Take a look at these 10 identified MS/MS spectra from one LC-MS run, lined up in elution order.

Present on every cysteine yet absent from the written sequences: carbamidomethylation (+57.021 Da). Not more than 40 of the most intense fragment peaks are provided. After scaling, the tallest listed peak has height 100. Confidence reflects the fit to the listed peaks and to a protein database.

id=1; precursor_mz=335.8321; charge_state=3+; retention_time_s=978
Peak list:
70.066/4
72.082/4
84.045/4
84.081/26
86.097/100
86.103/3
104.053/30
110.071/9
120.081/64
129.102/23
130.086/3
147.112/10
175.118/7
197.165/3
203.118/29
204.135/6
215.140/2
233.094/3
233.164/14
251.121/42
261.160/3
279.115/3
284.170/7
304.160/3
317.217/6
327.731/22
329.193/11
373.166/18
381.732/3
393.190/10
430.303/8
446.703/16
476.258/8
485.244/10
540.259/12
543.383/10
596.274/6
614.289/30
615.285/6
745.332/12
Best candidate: IFMENSHK (99%)
Error: -0.5 ppm | Bonds covered: 6 of 7 | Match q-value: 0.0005
Peak annotations: {"y1": 147.11, "y2": 284.17, "y4": 485.24, "y5": 614.29, "y6": 745.33, "y6++": 373.17, "y7++": 446.70, "b2": 261.16, "y1-H2O": 129.10, "y1-NH3": 130.09, "y5-H2O": 596.27, "a2": 233.16, "FM-CO internal": 251.12, "FM internal": 279.12, "immonium E-H2O": 84.05, "immonium K-NH3": 84.08, "immonium L/I": 86.10, "immonium M": 104.05, "immonium H": 110.07, "immonium F": 120.08}

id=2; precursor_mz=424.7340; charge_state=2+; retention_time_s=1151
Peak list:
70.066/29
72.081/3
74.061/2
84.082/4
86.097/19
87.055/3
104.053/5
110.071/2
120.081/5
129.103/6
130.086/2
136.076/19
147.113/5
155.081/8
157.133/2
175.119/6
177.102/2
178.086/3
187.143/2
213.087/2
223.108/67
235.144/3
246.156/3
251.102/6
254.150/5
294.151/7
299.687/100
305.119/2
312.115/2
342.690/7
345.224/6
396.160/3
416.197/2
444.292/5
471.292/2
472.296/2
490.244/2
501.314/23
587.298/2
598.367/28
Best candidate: SYPGVVAR (99%)
Error: -2.1 ppm | Bonds covered: 6 of 7 | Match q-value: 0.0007
Peak annotations: {"y1": 175.12, "y2": 246.16, "y3": 345.22, "y4": 444.29, "y5": 501.31, "y6": 598.37, "y6++": 299.69, "b2": 251.10, "a2": 223.11, "PG internal": 155.08, "PGV internal": 254.15, "immonium P": 70.07, "immonium V": 72.08, "immonium Y": 136.08}

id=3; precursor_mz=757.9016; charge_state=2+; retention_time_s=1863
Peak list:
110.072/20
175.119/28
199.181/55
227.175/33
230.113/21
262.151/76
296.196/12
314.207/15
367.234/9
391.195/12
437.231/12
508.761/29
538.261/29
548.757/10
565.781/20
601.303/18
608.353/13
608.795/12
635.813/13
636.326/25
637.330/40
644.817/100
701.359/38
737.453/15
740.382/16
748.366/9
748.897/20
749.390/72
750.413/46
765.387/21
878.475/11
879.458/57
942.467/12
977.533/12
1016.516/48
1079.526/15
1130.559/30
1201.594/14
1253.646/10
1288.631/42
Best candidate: LLSANHEIVFESR (99%)
Error: -0.2 ppm | Bonds covered: 12 of 12 | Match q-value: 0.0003
Peak annotations: {"y1": 175.12, "y2": 262.15, "y3": 391.20, "y4": 538.26, "y5": 637.33, "y6": 750.41, "y7": 879.46, "y8": 1016.52, "y8++": 508.76, "y9": 1130.56, "y9++": 565.78, "y10": 1201.59, "y10++": 601.30, "y11": 1288.63, "y11++": 644.82, "y12++": 701.36, "b2": 227.18, "b3": 314.21, "b7": 765.39, "b8": 878.48, "b9": 977.53, "b11": 1253.65, "y11-H2O++": 635.81, "b3-H2O": 296.20, "b4-H2O": 367.23, "b7-NH3": 748.37, "a2": 199.18, "p-H2O++": 748.90, "p-NH3++": 749.39, "immonium H": 110.07}

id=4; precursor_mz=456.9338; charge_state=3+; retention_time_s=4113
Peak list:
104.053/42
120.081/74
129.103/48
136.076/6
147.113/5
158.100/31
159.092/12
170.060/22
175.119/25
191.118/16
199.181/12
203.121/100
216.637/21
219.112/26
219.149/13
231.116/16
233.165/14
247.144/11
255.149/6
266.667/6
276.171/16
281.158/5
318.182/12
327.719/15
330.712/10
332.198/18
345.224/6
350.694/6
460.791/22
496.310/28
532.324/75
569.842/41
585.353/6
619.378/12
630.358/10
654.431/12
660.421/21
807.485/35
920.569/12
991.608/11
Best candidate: MVFALFKPFLR (99%)
Error: +0.6 ppm | Bonds covered: 8 of 10 | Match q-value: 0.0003
Peak annotations: {"y1": 175.12, "y4": 532.32, "y4++": 266.67, "y5": 660.42, "y5++": 330.71, "y6": 807.49, "y7": 920.57, "y7++": 460.79, "y8": 991.61, "y8++": 496.31, "y9++": 569.84, "y10++": 619.38, "b2": 231.12, "a2": 203.12, "FA-CO internal": 191.12, "FA internal": 219.11, "VF-CO internal": 219.15, "VF internal": 247.14, "FK internal": 276.17, "VFA internal": 318.18, "FAL internal": 332.20, "immonium M": 104.05, "immonium F": 120.08}

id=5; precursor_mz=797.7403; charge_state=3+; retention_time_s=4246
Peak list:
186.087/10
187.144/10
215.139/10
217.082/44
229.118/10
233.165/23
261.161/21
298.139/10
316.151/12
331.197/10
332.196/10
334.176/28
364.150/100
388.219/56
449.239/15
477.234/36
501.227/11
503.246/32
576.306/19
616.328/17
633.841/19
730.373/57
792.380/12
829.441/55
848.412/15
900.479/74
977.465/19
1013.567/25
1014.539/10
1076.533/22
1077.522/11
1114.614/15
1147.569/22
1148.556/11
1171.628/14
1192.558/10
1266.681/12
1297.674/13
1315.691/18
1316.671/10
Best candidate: TDFIVDTVNAGSGTLAVNIDGPSK (99%)
Error: +1.1 ppm | Bonds covered: 16 of 23 | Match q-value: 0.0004
Peak annotations: {"y3": 331.20, "y4": 388.22, "y5": 503.25, "y6": 616.33, "y7": 730.37, "y8": 829.44, "y9": 900.48, "y10": 1013.57, "y11": 1114.61, "y12": 1171.63, "y14": 1315.69, "y21++": 1014.54, "b2": 217.08, "b3": 364.15, "b4": 477.23, "b5": 576.31, "b7": 792.38, "b10": 1076.53, "y14-H2O": 1297.67, "a4": 449.24, "NA internal": 186.09, "TL-CO internal": 187.14, "TL internal": 215.14, "ID internal": 229.12, "FI-CO internal": 233.17, "FI internal": 261.16, "VDT-H2O internal": 298.14, "VDT internal": 316.15}

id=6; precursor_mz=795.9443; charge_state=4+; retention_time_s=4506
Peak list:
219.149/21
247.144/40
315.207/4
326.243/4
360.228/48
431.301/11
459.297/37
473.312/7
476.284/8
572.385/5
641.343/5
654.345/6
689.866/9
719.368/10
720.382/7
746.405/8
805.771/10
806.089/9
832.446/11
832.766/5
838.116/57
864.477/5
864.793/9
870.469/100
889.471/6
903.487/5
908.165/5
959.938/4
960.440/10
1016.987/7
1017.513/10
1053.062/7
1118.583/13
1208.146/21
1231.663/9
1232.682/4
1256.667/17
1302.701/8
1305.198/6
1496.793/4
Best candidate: FVIVIPPPNVTGSLHLGHALTNAIQDSITR (99%)
Error: +0.8 ppm | Bonds covered: 16 of 29 | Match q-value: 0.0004
Peak annotations: {"y4": 476.28, "y6": 719.37, "y7": 832.45, "y8": 903.49, "y10": 1118.58, "y11": 1231.66, "y12": 1302.70, "y13++": 720.38, "y14": 1496.79, "y20++": 1053.06, "y23++": 1208.15, "y23+++": 805.77, "y24++": 1256.67, "y24+++": 838.12, "y25++": 1305.20, "y25+++": 870.47, "y26+++": 908.17, "b2": 247.14, "b3": 360.23, "b4": 459.30, "b5": 572.39, "a2": 219.15, "a4": 431.30, "IVI internal": 326.24}

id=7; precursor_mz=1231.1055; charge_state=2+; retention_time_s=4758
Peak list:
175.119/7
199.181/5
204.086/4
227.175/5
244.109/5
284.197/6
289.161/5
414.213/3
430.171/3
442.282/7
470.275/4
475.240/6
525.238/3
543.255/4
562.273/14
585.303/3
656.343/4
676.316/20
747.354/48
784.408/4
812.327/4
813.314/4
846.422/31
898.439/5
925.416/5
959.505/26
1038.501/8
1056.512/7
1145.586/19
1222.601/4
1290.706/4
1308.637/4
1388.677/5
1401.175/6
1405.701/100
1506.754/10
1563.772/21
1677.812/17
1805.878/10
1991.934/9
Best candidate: ILGWGEQNGTPYWLVANSWNR (99%)
Error: -0.4 ppm | Bonds covered: 18 of 20 | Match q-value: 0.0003
Peak annotations: {"y1": 175.12, "y2": 289.16, "y3": 475.24, "y4": 562.27, "y5": 676.32, "y6": 747.35, "y7": 846.42, "y8": 959.51, "y9": 1145.59, "y10": 1308.64, "y11": 1405.70, "y12": 1506.75, "y13": 1563.77, "y14": 1677.81, "y15": 1805.88, "y17": 1991.93, "b2": 227.18, "b3": 284.20, "b4": 470.28, "b6": 656.34, "b8": 898.44, "b10": 1056.51, "y11-NH3": 1388.68, "b10-H2O": 1038.50, "a2": 199.18, "a4": 442.28, "p-NH3++": 1222.60, "GW internal": 244.11, "LGWG internal": 414.21, "GWGE internal": 430.17}

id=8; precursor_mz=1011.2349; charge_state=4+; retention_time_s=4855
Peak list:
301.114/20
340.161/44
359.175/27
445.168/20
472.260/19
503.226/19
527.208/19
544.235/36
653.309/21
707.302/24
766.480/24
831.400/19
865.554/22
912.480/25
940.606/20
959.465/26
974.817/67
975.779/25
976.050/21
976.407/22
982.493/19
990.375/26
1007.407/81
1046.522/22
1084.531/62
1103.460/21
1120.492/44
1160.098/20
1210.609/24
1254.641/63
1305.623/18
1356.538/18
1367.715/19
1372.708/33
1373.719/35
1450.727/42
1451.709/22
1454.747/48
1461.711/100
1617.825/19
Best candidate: SGNADVYGNEIPGGQYTNLQFQAYSLGLGDFFEDVKK (90%)
Error: +0.9 ppm | Bonds covered: 15 of 36 | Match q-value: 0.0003
Peak annotations: {"y7": 912.48, "y9": 1084.53, "y11": 1254.64, "y12": 1367.72, "y13": 1454.75, "y14": 1617.83, "y17++": 982.49, "y18++": 1046.52, "y20++": 1160.10, "y21++": 1210.61, "y26++": 1461.71, "y26+++": 974.82, "b5": 445.17, "b6": 544.24, "b7": 707.30, "b10": 1007.41, "b11": 1120.49, "b6-NH3": 527.21, "b10-NH3": 990.38, "b11-NH3": 1103.46, "NAD internal": 301.11, "PGGQ internal": 340.16, "PGGQY internal": 503.23}

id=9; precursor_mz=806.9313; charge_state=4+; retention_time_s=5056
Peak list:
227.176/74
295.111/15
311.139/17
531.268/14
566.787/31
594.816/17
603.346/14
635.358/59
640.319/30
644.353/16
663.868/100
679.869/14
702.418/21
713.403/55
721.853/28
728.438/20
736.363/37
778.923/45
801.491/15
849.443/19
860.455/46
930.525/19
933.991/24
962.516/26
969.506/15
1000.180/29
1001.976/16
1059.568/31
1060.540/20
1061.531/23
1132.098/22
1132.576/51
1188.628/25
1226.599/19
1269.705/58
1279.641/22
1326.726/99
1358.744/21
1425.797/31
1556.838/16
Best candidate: ILAGELDHLPEVAFYMVGPIEEVVQKAEK (99%)
Error: +3.8 ppm | Bonds covered: 15 of 28 | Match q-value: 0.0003
Peak annotations: {"y5": 603.35, "y6": 702.42, "y7": 801.49, "y8": 930.53, "y11": 1269.71, "y11++": 635.36, "y12": 1326.73, "y12++": 663.87, "y13": 1425.80, "y13++": 713.40, "y14": 1556.84, "y14++": 778.92, "y15++": 860.46, "y16++": 933.99, "y17++": 969.51, "y20++": 1132.10, "y27+++": 1000.18, "b2": 227.18, "b8": 849.44, "b11": 1188.63, "b11++": 594.82, "b12++": 644.35, "b13": 1358.74, "b13++": 679.87, "YM internal": 295.11, "FY internal": 311.14}

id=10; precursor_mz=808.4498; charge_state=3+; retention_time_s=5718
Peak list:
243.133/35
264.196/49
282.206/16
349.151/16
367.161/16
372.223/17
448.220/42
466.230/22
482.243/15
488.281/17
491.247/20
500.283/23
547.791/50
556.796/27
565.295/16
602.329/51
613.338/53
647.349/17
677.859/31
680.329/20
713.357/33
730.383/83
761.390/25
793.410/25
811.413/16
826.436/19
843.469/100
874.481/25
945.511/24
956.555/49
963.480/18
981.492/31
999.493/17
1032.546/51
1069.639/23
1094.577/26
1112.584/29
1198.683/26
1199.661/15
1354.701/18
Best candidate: EPASVVDLSTLIELLLQNNNIK (90%)
Error: -1.8 ppm | Bonds covered: 10 of 21 | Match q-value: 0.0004
Peak annotations: {"y4": 488.28, "y5": 602.33, "y6": 730.38, "y7": 843.47, "y8": 956.56, "y9": 1069.64, "y10": 1198.68, "b8": 811.41, "b10": 999.49, "b11": 1112.58, "b13": 1354.70, "y6-NH3": 713.36, "y7-NH3": 826.44, "b4-H2O": 367.16, "b5-H2O": 466.23, "b6-H2O": 565.30, "b7-H2O": 680.33, "b8-H2O": 793.41, "b10-H2O": 981.49, "b11-H2O": 1094.58, "IE internal": 243.13}

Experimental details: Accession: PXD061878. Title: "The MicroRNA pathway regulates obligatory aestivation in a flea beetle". The sample was taken from Psylliodes chrysocephalus. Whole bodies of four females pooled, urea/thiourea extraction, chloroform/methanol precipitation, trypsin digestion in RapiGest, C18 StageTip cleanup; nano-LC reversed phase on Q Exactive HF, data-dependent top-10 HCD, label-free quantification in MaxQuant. Conditions of this sample: material: whole body, adult females (pool of 4). The peptides result from digestion with trypsin. Fragmentation was done with HCD.